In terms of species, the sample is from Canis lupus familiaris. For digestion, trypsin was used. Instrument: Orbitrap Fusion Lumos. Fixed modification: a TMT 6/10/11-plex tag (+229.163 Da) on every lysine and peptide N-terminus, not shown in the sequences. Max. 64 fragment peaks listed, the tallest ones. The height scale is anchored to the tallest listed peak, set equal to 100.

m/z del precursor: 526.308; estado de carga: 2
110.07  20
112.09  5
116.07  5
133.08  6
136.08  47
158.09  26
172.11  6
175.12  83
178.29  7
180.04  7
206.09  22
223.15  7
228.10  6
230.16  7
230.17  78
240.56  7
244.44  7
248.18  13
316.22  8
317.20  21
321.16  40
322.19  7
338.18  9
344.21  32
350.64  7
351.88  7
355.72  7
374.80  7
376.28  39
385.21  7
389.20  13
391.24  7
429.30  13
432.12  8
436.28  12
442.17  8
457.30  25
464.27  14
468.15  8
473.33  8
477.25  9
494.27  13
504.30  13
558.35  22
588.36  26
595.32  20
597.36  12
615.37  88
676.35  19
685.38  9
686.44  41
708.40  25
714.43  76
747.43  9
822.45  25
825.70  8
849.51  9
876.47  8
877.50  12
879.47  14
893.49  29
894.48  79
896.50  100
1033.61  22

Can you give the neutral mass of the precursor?
The neutral mass is 1050.601 Da, from (m/z − 1.00728) × 2.

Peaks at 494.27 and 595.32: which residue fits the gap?
The gap amounts to 101.05; the matching residue is threonine (T) at residue mass 101.05.

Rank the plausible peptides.
NLTGVYR [0.99]

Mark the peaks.
m/z 112.09: immonium R-NH3
m/z 136.08: immonium Y
m/z 158.09: y1-NH3
m/z 175.12: y1
m/z 230.17: intact tag
m/z 316.22: a1
m/z 321.16: y2-NH3
m/z 338.18: y2
m/z 344.21: b1
m/z 429.30: a2
m/z 457.30: b2
m/z 477.25: y4-NH3
m/z 494.27: y4
m/z 558.35: b3
m/z 595.32: y5
m/z 597.36: b4-H2O
m/z 615.37: b4
m/z 686.44: a5
m/z 708.40: y6
m/z 714.43: b5
m/z 849.51: a6
m/z 877.50: b6

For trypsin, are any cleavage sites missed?
No, none.